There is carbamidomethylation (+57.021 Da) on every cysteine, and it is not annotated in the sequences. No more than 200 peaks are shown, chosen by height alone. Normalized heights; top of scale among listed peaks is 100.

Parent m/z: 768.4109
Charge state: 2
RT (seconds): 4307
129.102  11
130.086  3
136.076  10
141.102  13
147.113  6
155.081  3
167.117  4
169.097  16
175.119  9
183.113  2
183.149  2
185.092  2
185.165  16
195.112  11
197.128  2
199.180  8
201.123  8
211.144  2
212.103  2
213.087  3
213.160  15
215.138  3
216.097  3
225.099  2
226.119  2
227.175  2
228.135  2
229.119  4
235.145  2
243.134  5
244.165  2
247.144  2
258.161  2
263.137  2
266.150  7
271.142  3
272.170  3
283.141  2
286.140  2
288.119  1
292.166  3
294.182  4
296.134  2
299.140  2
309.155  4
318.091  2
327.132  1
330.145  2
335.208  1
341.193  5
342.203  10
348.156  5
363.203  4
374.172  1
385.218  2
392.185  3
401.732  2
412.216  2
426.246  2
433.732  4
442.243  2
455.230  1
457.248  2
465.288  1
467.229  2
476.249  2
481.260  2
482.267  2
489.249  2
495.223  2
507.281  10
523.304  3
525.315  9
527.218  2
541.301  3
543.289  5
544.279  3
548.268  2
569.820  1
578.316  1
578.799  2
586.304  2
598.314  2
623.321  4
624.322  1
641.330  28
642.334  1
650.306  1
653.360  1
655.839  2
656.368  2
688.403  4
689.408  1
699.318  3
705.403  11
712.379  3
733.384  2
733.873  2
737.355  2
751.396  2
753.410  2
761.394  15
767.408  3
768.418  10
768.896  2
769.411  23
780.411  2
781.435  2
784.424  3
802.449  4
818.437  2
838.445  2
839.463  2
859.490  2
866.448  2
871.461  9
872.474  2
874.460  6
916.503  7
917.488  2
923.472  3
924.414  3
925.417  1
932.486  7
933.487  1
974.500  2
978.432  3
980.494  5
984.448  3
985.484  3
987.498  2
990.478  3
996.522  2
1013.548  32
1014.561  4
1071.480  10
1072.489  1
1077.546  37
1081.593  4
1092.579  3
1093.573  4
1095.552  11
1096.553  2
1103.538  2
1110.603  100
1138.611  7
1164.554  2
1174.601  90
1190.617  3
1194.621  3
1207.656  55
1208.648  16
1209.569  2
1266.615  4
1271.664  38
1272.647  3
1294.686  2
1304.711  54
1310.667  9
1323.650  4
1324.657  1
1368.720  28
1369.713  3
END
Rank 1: VLEVYYKPSYFK
Estimated probability: 0.99
Runners-up: none found
Monoisotopic mass: 1534.8072 Da; Precursor mass error: +0.1 ppm; Share of listed intensity explained: 17%; Cleavages seen: 10 of 11; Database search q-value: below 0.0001; Protein: Uncharacterized protein (g.46548, A0A1B6FPI1); Precursor neutral mass: 1534.807 Da; Residues the ladder does not order: V1-L2
Ions assigned: 147.113 is y1+ +K, 294.182 is y2+ +F, 457.248 is y3+ +Y, 544.279 is y4+ +S, 641.330 is y5+ +P, 385.218 is y6++ +K, 932.486 is y7+ +Y, 1095.552 is y8+ +Y, 1194.621 is y9+ +V, 1323.650 is y10+ +E, 213.160 is b2+ +VL, 342.203 is b3+ +E, 129.102 is y1-H2O+, 130.086 is y1-NH3+, 623.321 is y5-H2O+, 1077.546 is y8-H2O+, 185.165 is a2+, 136.076 is immonium Y, 624.322 is y5-H2O+ isotope, 642.334 is y5+ isotope, 933.487 is y7+ isotope, 1096.553 is y8+ isotope, 1324.657 is y10+ isotope

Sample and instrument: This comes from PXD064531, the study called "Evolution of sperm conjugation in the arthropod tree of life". Experimental condition: organism: Cuerna striata; material: spermatostyles (pooled from several males); extract: SDS-PAGE gel slice, in-gel tryptic digest; fraction: gel slice 2. Digestion of the proteins employed trypsin. The instrument used was Orbitrap Fusion Lumos.